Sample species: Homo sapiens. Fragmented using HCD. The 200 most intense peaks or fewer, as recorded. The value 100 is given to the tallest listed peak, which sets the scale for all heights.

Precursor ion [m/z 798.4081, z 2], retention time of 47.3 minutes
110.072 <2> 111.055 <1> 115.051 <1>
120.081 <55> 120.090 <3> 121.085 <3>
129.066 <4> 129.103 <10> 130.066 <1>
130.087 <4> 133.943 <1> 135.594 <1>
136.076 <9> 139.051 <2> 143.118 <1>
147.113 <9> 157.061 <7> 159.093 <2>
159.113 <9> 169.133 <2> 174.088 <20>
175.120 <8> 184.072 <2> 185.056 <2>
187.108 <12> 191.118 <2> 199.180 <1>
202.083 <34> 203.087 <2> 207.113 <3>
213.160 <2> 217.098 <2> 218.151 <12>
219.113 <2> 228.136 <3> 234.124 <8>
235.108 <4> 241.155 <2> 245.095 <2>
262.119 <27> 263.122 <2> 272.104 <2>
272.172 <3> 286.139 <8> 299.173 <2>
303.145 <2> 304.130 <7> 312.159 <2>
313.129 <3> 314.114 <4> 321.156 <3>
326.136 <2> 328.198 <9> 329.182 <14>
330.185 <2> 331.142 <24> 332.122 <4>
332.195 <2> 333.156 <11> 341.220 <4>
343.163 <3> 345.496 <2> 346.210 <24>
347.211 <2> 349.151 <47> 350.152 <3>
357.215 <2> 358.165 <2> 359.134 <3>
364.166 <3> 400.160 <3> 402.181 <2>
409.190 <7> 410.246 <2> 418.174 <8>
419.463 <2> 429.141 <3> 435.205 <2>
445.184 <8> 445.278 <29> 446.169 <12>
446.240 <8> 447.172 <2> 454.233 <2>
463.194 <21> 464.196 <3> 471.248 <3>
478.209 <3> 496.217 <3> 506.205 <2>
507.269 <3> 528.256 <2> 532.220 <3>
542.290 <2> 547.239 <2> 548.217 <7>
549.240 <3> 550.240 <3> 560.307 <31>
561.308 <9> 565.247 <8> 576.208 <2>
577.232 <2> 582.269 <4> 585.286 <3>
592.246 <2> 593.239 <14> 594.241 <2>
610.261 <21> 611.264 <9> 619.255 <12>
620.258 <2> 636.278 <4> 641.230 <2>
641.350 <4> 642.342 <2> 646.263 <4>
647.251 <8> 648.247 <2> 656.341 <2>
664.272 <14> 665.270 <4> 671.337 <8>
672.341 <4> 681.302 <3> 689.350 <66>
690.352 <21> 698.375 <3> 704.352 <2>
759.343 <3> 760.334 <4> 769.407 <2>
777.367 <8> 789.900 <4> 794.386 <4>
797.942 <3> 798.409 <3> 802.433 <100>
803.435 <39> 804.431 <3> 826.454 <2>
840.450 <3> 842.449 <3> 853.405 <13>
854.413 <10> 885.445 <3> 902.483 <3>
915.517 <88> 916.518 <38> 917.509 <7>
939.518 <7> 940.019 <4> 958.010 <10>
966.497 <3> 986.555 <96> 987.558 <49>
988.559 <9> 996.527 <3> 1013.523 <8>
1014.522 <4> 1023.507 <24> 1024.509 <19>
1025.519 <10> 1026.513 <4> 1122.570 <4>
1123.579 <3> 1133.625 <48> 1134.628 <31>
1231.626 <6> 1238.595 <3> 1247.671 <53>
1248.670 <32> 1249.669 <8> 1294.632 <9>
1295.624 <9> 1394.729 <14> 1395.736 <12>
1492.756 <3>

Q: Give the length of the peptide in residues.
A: Residues: 14.

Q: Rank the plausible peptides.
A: NSFNFALLEDVQAK
Confidence in the match: 0.99

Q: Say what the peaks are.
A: 147.113 y(1); 218.151 y(2); 346.210 y(3); 445.278 y(4); 560.307 y(5); 689.350 y(6); 802.433 y(7); 915.517 y(8); 986.555 y(9); 1133.625 y(10); 1247.671 y(11); 1394.729 y(12); 202.083 b(2); 349.151 b(3); 463.194 b(4); 610.261 b(5); 681.302 b(6); 794.386 b(7); 129.103 y(1)-H2O; 130.087 y(1)-NH3; 328.198 y(3)-H2O; 329.182 y(3)-NH3; 542.290 y(5)-H2O; 671.337 y(6)-H2O; 184.072 b(2)-H2O; 185.056 b(2)-NH3; 331.142 b(3)-H2O; 332.122 b(3)-NH3; 445.184 b(4)-H2O; 446.169 b(4)-NH3; 593.239 b(5)-NH3; 664.272 b(6)-NH3; 777.367 b(7)-NH3; 174.088 a(2); 321.156 a(3); 582.269 a(5); 789.900 precursor-NH3^2; 798.409 precursor^2; 191.118 FA-CO internal; 207.113 SF-CO internal; 217.098 SF-H2O internal; 219.113 FA internal; 228.136 VQ internal; 234.124 FN-CO internal; 235.108 SF internal; 262.119 FN internal; 299.173 VQA internal; 333.156 NFA internal; 343.163 DVQ internal; 358.165 LED internal; 409.190 FNF internal; 446.240 NFAL internal; 471.248 LLED internal; 496.217 SFNF internal; 120.081 imm. F; 121.085 imm. F iso1; 203.087 b(2) iso1; 263.122 FN internal iso1; 330.185 y(3)-NH3 iso1; 347.211 y(3) iso1; 350.152 b(3) iso1; 447.172 b(4)-NH3 iso1; 464.196 b(4) iso1; 561.308 y(5) iso1; 594.241 b(5)-NH3 iso1; 611.264 b(5) iso1; 665.270 b(6)-NH3 iso1; 672.341 y(6)-H2O iso1; 690.352 y(6) iso1; 803.435 y(7) iso1; 804.431 y(7) iso2; 916.518 y(8) iso1; 987.558 y(9) iso1; 988.559 y(9) iso2; 1134.628 y(10) iso1; 1248.670 y(11) iso1; 1249.669 y(11) iso2; 1395.736 y(12) iso1

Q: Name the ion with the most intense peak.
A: The peak at m/z 802.433 comes from y(7), that is, the last 7 residues (LEDVQAK), charge 1+.